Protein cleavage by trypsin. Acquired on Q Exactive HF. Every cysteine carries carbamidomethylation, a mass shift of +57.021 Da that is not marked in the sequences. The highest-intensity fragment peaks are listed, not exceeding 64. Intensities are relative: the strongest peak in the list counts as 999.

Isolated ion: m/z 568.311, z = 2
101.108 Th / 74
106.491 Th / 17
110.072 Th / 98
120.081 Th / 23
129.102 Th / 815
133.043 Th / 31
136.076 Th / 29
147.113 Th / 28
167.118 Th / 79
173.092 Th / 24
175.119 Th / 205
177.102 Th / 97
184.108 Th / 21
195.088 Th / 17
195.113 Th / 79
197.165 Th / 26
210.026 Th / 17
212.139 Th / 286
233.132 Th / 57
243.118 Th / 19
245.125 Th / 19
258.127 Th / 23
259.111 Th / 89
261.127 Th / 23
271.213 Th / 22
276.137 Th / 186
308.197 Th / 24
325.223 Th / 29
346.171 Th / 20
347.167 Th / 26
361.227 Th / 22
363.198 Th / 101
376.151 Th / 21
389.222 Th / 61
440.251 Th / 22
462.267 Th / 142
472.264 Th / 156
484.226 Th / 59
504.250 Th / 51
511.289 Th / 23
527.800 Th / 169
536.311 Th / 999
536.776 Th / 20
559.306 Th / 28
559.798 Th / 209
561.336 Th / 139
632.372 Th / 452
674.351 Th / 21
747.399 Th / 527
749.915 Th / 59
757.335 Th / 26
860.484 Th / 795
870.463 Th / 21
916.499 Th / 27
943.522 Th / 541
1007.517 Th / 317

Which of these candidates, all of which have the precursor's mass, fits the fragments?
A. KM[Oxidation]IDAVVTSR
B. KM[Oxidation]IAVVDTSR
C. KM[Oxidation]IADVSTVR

(A)
Match counts for b and y ions: 12 for A, 7 for B and 9 for C.

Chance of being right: 0.99
What each peak is: {"a1": 101.108, "y1": 175.119, "b2-CH4SO": 212.139, "int M[Oxidation]I-CO": 233.132, "y2-NH3": 245.125, "b2-H2O": 258.127, "b2-NH3": 259.111, "int M[Oxidation]I": 261.127, "b2": 276.137, "b3-CH4SO": 325.223, "y3-NH3": 346.171, "a3": 361.227, "y3": 363.198, "int M[Oxidation]ID": 376.151, "b3": 389.222, "b4-CH4SO": 440.251, "y4": 462.267, "b4": 504.250, "b5-CH4SO": 511.289, "parent-CH4SO 2+": 536.311, "parent-H2O 2+": 559.306, "parent-NH3 2+": 559.798, "y5": 561.336, "y6": 632.372, "b6": 674.351, "y7": 747.399, "y8": 860.484, "y9-CH4SO": 943.522, "y9": 1007.517}